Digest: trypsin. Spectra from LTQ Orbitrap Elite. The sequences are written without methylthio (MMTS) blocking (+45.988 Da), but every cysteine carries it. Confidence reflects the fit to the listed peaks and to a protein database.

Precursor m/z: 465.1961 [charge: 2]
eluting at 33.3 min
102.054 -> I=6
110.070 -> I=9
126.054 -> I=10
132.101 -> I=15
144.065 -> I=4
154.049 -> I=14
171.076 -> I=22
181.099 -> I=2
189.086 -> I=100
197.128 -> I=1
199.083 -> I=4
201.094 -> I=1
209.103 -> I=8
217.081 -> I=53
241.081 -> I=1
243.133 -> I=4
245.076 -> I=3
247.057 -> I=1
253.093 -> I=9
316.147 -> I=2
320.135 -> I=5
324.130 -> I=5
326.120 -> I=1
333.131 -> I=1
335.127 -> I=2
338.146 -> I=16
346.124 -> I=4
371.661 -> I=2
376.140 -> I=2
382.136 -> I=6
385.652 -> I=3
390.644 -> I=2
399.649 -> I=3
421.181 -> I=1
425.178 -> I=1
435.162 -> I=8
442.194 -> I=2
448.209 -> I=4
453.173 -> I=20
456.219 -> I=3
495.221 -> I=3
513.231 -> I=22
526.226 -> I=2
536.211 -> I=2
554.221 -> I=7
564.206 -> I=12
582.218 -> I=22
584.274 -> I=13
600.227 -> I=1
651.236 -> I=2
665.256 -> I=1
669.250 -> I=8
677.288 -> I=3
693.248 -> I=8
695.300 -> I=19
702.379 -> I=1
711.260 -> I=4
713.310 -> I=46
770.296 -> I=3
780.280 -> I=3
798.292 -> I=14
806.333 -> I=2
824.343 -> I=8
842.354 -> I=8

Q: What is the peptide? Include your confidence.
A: SEEAHDEL
Confidence: 99%

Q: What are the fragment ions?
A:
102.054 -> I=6 [immonium E]
110.070 -> I=9 [immonium H]
126.054 -> I=10 [?]
132.101 -> I=15 [y(1)]
144.065 -> I=4 [?]
154.049 -> I=14 [?]
171.076 -> I=22 [?]
181.099 -> I=2 [?]
189.086 -> I=100 [a(2)]
197.128 -> I=1 [?]
199.083 -> I=4 [?]
201.094 -> I=1 [?]
209.103 -> I=8 [internal AH]
217.081 -> I=53 [b(2)]
241.081 -> I=1 [?]
243.133 -> I=4 [y(2)-H2O]
245.076 -> I=3 [internal DE]
247.057 -> I=1 [?]
253.093 -> I=9 [internal HD]
316.147 -> I=2 [?]
320.135 -> I=5 [internal EAH-H2O]
324.130 -> I=5 [internal AHD]
326.120 -> I=1 [b(6)-H2O(2+)]
333.131 -> I=1 [?]
335.127 -> I=2 [b(6)(2+)]
338.146 -> I=16 [internal EAH]
346.124 -> I=4 [b(3)]
371.661 -> I=2 [?]
376.140 -> I=2 [?]
382.136 -> I=6 [internal HDE]
385.652 -> I=3 [?]
390.644 -> I=2 [b(7)-H2O(2+)]
399.649 -> I=3 [b(7)(2+)]
421.181 -> I=1 [?]
425.178 -> I=1 [?]
435.162 -> I=8 [?]
442.194 -> I=2 [?]
448.209 -> I=4 [?]
453.173 -> I=20 [internal EAHD]
456.219 -> I=3 [?]
495.221 -> I=3 [y(4)-H2O]
513.231 -> I=22 [y(4)]
526.226 -> I=2 [a(5)]
536.211 -> I=2 [b(5)-H2O]
554.221 -> I=7 [b(5)]
564.206 -> I=12 [?]
582.218 -> I=22 [?]
584.274 -> I=13 [y(5)]
600.227 -> I=1 [?]
651.236 -> I=2 [b(6)-H2O]
665.256 -> I=1 [?]
669.250 -> I=8 [b(6)]
677.288 -> I=3 [?]
693.248 -> I=8 [?]
695.300 -> I=19 [y(6)-H2O]
702.379 -> I=1 [?]
711.260 -> I=4 [?]
713.310 -> I=46 [y(6)]
770.296 -> I=3 [a(7)]
780.280 -> I=3 [b(7)-H2O]
798.292 -> I=14 [b(7)]
806.333 -> I=2 [?]
824.343 -> I=8 [y(7)-H2O]
842.354 -> I=8 [y(7)]

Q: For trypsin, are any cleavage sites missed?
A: Count: 0.